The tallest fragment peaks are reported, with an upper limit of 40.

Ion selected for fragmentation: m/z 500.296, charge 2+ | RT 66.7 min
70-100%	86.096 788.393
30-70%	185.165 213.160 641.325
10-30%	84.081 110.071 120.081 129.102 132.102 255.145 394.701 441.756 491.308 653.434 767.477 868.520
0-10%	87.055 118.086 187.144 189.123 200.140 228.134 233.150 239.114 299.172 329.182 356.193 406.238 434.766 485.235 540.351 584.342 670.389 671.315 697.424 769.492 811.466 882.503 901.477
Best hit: NLKEVLNAV
Posterior probability: 0.99
Formula: C44H78N12O14; Theoretical neutral mass: 998.5760 Da; Bond coverage: 5 of 8; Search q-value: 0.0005; Protein: RNA polymerase-associated protein CTR9 homolog (CTR9, Q6PD62); Location: 775-783; Organism: Homo sapiens; Observed mass: 998.577 Da; Order not fixed by the main ion series: N1-L2, K3-V5
Ions assigned:
118.086 → y1
189.123 → y2
228.134 → b2
584.342 → b5
697.424 → b6
811.466 → b7
406.238 → b7²⁺
882.503 → b8
441.756 → b8²⁺
868.520 → y8-NH3
87.055 → a1
200.140 → a2
299.172 → int LNA
84.081 → Imm-K-NH3
86.096 → Imm-L/I
Likely interfering peptide: VLFGVETHV, charge 2, m/z 500.78; its peaks: b2 213.160, y2 255.145, y3 356.193, y4 485.235, y6 641.325, y7 788.393, y8 901.477

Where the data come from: This sample is of Homo sapiens origin. Which protease was used? None; the peptides were measured undigested. Run on Orbitrap Fusion, fragmented with HCD.